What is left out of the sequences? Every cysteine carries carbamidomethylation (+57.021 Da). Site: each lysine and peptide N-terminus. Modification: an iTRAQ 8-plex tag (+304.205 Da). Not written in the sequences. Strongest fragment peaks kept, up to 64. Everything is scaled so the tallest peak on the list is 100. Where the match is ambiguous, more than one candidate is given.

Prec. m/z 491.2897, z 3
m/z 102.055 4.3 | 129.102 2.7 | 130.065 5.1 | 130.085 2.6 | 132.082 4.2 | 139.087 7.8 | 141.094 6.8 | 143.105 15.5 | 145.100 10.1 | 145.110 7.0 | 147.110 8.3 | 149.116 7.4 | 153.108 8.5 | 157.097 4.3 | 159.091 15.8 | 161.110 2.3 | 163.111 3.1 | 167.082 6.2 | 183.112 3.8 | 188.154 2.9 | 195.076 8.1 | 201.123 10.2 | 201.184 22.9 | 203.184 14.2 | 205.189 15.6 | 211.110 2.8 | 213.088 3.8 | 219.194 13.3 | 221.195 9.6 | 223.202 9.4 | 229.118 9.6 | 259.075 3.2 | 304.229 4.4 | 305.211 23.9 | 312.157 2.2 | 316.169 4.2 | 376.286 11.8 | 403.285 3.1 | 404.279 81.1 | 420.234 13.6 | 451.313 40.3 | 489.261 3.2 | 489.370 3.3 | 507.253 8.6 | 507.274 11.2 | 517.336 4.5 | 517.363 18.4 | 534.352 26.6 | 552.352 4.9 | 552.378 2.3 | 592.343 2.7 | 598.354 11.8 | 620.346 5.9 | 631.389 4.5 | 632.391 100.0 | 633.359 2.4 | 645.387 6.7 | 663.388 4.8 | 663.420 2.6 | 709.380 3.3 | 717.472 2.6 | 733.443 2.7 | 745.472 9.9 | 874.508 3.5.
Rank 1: VLDLEM[Oxidation]K
Confidence: 0.99
Other candidates: none
PTMs: oxidation on M6
Molecular formula: C51[13C]14H114N14[15N]2O19S
Error: -7.1 ppm
Intensity explained: 52%
Backbone bonds with an ion: 6 of 6
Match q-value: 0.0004
Taxon: Felis catus
Neutral mass: 1470.847 Da
Stretches of unproven order: none
Interpreted peaks: {"102.055": "E immonium", "201.123": "LD-CO internal", "229.118": "LD internal", "305.211": "whole tag", "376.286": "a1", "404.279": "b1", "451.313": "y1", "489.370": "a2", "517.363": "b2", "534.352": "y2-CH4SO", "598.354": "y2", "632.391": "b3", "709.380": "y3-H2O", "745.472": "b4", "874.508": "b5"}

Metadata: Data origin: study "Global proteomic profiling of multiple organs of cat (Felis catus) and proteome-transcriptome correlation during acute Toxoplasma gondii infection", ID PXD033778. The origin of the sample is Felis catus. Experimental condition: time: 7 days post-infection. The peptides come from proteins digested with trypsin. Mass spectrometer: TripleTOF 5600.